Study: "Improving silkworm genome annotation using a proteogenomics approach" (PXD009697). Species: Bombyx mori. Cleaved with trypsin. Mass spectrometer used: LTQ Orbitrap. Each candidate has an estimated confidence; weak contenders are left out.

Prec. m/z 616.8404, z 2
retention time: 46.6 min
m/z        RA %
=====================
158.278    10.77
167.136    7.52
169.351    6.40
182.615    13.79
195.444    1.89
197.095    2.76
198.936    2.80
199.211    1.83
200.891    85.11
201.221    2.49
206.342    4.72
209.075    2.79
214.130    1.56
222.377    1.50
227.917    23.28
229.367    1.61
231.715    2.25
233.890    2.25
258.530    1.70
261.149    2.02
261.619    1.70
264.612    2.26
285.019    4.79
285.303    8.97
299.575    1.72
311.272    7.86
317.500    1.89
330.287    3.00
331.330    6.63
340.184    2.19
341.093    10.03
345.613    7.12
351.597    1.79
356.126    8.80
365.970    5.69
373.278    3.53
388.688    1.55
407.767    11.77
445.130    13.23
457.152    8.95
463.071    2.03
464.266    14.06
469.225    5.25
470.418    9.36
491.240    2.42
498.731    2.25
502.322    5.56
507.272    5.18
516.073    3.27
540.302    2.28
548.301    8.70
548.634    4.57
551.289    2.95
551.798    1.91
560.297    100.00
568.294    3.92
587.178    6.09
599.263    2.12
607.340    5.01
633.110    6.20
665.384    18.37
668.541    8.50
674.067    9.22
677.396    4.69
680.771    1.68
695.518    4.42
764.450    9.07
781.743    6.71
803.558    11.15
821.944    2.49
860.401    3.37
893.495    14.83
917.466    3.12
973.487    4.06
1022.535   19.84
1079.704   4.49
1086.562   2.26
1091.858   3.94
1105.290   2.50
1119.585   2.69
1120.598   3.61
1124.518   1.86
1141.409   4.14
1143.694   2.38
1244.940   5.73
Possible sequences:
- LPEEVYEIIK	0.99
Elemental formula: C58H93N11O18
Precursor error: -3.0 ppm
Backbone bonds with an ion: 9 of 9
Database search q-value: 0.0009
Taxon: Bombyx mori
Observed mass: 1231.666 Da
Interpreted peaks:
* 340.184 = b3
* 373.278 = y3
* 469.225 = b4
* 502.322 = y4
* 540.302 = a5
* 551.289 = y9-H2O²⁺
* 560.297 = y9²⁺
* 568.294 = b5
* 665.384 = y5
* 764.450 = y6
* 860.401 = b7
* 893.495 = y7
* 973.487 = b8
* 1022.535 = y8
* 1086.562 = b9
* 1119.585 = y9
* 1120.598 = y9+i